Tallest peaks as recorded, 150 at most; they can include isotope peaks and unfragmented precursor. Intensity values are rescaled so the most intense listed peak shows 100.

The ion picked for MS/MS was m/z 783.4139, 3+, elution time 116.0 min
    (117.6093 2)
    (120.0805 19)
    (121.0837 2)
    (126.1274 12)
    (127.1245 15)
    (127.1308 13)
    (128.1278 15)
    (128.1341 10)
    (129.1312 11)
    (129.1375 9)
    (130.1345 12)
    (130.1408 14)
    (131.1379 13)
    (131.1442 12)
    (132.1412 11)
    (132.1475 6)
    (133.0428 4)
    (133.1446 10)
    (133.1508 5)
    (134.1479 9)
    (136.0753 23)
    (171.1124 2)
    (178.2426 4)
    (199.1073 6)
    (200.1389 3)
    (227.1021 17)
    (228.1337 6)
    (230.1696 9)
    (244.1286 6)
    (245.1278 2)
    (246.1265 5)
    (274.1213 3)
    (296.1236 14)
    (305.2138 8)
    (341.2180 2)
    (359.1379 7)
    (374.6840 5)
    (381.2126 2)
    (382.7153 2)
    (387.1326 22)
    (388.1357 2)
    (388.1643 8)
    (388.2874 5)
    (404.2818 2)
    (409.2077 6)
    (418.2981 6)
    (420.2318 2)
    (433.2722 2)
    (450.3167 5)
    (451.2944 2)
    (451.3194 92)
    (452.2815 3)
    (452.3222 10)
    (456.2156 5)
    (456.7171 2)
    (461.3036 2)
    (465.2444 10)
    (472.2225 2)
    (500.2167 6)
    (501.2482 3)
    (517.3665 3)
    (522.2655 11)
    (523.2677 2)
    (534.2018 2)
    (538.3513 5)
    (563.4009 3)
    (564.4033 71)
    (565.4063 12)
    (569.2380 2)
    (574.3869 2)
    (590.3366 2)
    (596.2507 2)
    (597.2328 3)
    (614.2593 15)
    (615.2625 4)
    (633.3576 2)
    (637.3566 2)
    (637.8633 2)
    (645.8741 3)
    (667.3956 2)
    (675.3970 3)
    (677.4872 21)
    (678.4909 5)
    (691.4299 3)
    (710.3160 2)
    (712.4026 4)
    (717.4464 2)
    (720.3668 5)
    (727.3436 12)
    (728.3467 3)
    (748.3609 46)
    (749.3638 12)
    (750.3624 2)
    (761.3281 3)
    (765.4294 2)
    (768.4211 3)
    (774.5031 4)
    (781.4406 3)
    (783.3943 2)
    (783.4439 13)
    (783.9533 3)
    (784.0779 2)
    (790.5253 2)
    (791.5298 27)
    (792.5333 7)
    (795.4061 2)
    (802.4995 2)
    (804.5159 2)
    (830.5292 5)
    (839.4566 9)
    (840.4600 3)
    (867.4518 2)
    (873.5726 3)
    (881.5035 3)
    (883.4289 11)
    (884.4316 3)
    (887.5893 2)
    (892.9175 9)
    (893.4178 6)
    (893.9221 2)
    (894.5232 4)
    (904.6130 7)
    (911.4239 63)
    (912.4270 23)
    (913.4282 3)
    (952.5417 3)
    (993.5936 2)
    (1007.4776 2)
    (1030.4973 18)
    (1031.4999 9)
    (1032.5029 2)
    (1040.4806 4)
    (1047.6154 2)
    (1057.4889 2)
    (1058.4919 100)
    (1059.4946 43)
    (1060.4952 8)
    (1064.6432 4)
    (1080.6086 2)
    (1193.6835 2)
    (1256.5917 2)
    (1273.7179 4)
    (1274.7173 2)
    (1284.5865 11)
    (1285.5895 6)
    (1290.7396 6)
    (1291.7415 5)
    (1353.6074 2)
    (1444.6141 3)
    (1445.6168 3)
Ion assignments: 120.0805 (immonium F), 121.0837 (immonium F isotope), 126.1274 (tag reporter), 127.1245 (tag reporter), 127.1308 (tag reporter), 128.1278 (tag reporter), 128.1341 (tag reporter), 129.1312 (tag reporter), 129.1375 (tag reporter), 130.1345 (tag reporter), 130.1408 (tag reporter), 131.1379 (tag reporter), 131.1442 (tag reporter), 132.1412 (tag reporter), 132.1475 (tag reporter), 133.0428 (immonium C(cam)), 133.1446 (tag reporter), 133.1508 (tag reporter), 134.1479 (tag reporter), 136.0753 (immonium Y), 199.1073 (int. PE-CO), 200.1389 (int. LN-CO), 227.1021 (int. PE), 228.1337 (int. LN), 245.1278 (int. FP), 246.1265 (int. C(+57.02)L-CO), 274.1213 (int. C(+57.02)L), 305.2138 (tag ion), 341.2180 (int. LNL), 387.1326 (int. PEC(+57.02)), 388.1357 (int. PEC(+57.02) isotope), 388.1643 (int. C(+57.02)LN), 451.3194 (y1+), 452.3222 (y1+ isotope), 465.2444 (b1+), 500.2167 (int. PEC(+57.02)L), 501.2482 (int. C(+57.02)LNL), 522.2655 (b2+), 523.2677 (b2+ isotope), 534.2018 (int. FPEC(+57.02)), 564.4033 (y2+), 565.4063 (y2+ isotope), 614.2593 (int. PEC(+57.02)LN), 615.2625 (int. PEC(+57.02)LN isotope), 637.3566 (y8-NH3++), 637.8633 (y8-NH3++ isotope), 645.8741 (y8++), 677.4872 (y3+), 678.4909 (y3+ isotope), 720.3668 (a4+), 727.3436 (int. PEC(+57.02)LNL), 728.3467 (int. PEC(+57.02)LNL isotope), 748.3609 (b4+), 749.3638 (b4+ isotope), 750.3624 (b4+ 2nd isotope), 774.5031 (y4-NH3+), 791.5298 (y4+), 792.5333 (y4+ isotope), 883.4289 (a5+), 884.4316 (a5+ isotope), 887.5893 (y5-NH3+), 904.6130 (y5+), 911.4239 (b5+), 912.4270 (b5+ isotope), 913.4282 (b5+ 2nd isotope), 1030.4973 (a6+), 1031.4999 (a6+ isotope), 1032.5029 (a6+ 2nd isotope), 1040.4806 (b6-H2O+), 1047.6154 (y6-NH3+), 1058.4919 (b6+), 1059.4946 (b6+ isotope), 1060.4952 (b6+ 2nd isotope), 1064.6432 (y6+), 1193.6835 (y7+), 1256.5917 (a8+), 1273.7179 (y8-NH3+), 1274.7173 (y8-NH3+ isotope), 1284.5865 (b8+), 1285.5895 (b8+ isotope), 1290.7396 (y8+), 1291.7415 (y8+ isotope), 1444.6141 (b9+), 1445.6168 (b9+ isotope)
Proposed sequence: (+304.21)-C(+57.02)GPEYFPEC(+57.02)LNLIK(+304.21) (prob. 0.99)
Formula: C94[13C]14H168N20[15N]4O29S2
Theoretical neutral mass: 2347.2202 Da
Precursor mass error: -0.1 ppm
Bond coverage: 12 of 13
Protein match: Elongator complex protein 1 (ELP1, O95163)
Neutral mass: 2347.220 Da
Order not shown by the fragments: P3-E4

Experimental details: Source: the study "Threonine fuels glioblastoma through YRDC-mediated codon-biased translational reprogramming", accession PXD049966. Biological source: Homo sapiens. Sample details: strain: GSC456; material: glioblastoma stem cells; health: glioblastoma; fraction: 04. Digestion: trypsin. Instrument: Orbitrap Fusion Lumos; fragmentation: HCD.